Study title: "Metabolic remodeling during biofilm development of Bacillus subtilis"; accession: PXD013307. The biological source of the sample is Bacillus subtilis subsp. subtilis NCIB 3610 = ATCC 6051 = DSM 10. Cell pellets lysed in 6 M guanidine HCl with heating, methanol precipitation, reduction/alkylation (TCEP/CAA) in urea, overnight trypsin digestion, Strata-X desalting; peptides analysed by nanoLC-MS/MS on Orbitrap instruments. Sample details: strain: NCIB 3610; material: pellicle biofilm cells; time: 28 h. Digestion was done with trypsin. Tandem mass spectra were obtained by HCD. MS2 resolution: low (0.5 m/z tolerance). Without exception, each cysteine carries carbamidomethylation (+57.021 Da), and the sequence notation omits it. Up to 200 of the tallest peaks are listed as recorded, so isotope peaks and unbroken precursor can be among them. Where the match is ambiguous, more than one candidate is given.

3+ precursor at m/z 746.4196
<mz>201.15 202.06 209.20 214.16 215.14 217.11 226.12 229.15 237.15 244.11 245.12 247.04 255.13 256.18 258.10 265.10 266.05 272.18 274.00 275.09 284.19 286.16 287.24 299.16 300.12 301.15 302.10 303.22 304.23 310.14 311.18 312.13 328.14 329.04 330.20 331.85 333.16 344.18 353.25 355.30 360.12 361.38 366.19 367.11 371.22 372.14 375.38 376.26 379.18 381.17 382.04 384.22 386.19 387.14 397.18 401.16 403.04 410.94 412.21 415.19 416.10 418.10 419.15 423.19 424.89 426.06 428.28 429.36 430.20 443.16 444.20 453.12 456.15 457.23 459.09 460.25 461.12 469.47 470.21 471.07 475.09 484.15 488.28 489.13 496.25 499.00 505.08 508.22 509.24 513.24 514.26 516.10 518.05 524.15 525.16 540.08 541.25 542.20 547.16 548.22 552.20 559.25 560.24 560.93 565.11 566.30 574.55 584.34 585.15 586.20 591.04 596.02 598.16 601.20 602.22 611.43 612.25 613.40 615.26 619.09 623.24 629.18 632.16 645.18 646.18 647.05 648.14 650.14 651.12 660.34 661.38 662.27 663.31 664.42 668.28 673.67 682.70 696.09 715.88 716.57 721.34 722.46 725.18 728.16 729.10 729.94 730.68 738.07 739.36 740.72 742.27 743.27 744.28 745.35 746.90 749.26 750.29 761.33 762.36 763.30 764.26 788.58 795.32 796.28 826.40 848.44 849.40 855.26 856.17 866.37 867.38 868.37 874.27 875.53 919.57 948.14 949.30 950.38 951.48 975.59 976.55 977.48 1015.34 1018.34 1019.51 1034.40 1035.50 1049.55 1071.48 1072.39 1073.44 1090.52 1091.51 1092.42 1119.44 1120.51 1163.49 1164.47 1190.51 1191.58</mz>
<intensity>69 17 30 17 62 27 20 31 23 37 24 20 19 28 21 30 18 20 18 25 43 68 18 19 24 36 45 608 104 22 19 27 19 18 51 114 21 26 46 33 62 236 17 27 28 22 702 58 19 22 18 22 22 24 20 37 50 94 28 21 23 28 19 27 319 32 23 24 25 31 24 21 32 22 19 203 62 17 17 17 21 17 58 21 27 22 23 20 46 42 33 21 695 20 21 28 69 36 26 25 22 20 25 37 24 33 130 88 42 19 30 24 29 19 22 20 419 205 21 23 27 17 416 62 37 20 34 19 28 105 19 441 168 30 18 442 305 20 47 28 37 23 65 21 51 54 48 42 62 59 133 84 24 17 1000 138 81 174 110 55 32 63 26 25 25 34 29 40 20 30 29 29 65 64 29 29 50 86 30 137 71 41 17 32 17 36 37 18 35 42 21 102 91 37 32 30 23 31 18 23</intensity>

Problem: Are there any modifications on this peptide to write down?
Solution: Nope.

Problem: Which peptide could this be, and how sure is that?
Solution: RTIGLAHVADLDTIVPFDKR (confident)

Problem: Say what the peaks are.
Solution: 375.38: b7^2+; 518.05: b10^2+; 303.22: y2; 662.27: y5; 612.25: b6; 632.16: b12^2+; 424.89: b8^2+; 682.70: b13^2+; 613.40: b6 iso1; 460.25: b9^2+; 761.33: y6; 663.31: y5 iso1; 749.26: b7; 975.59: y8; 574.55: b11^2+; 331.85: y5^2+; 762.36: y6 iso1; 660.34: y11^2+; 1090.52: y9; 584.34: a6; 750.29: b7 iso1; 976.55: y8 iso1; 541.25: b5; 286.16: y2-NH3; 874.27: y7; 788.58: b15^2+; 645.18: y5-NH3; 739.36: b14^2+; 740.72: p-H2O^3+; 488.28: y8^2+; 848.44: b8; 919.57: b9; 371.22: b3; 428.28: b4; 258.10: b2

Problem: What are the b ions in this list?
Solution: b2, b3, b4, b5, b6, b7, b8, b9, b10, b11, b12, b13, b14 and b15.